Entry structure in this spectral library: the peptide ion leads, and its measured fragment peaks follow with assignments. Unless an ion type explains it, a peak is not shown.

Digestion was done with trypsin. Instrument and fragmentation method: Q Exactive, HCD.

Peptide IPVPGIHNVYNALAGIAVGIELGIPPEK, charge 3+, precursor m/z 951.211
197.128 6 int. PV
211.144 6 b2
227.102 3 int. PE
228.134 2 int. AVG
242.149 4 int. LAG
258.144 3 y2-H2O
268.165 3 int. PGI
299.171 2 int. NAL
300.155 3 int. GIE
310.212 5 b3
313.186 2 int. ALAG
324.155 4 int. PPE
341.217 2 int. GIAV
365.218 2 int. GIPP
367.233 2 int. VPGI
373.208 12 y3
452.250 7 y4-H2O
464.274 3 b9(2+)
470.260 100 y4
545.805 2 b10(2+)
583.347 4 y5
602.826 9 b11(2+)
618.334 2 int. PGIHNV
629.835 2 b12-NH3(2+)
638.345 23 b12(2+)
640.366 7 y6
694.887 5 b13(2+)
730.406 4 b14(2+)
753.452 5 y7
758.915 10 b15(2+)
759.417 11 b15(2+) M+1
815.461 3 b16(2+)
882.493 3 y8
927.534 2 b9
995.581 3 y9
1052.598 11 y10
1090.605 2 b10
1222.704 7 y12
1275.683 5 b12
1388.762 2 b13
1392.813 3 y14
1393.809 3 y14 M+1
1459.800 2 b14
1460.808 2 b14 M+1
1463.841 2 y15
1516.826 4 b15
Probability correct: 0.99